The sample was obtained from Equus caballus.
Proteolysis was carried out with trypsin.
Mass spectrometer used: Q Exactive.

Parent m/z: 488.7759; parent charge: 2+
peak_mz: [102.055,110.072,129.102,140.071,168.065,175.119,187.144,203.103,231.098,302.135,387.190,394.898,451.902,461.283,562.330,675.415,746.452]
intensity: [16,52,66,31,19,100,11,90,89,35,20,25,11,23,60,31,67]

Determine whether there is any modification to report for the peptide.
None.

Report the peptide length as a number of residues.
9 residues in total.

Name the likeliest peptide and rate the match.
TEALTSAKR, probability 99%

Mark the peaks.
y1 175.12; y4 461.28; y5 562.33; y6 675.42; y7 746.45; b2 231.10; b3 302.14; a2 203.10; immonium E 102.06

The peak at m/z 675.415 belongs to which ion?
m/z 675.415 is assigned as y6, that is, the last 6 residues (LTSAKR), charge 1+.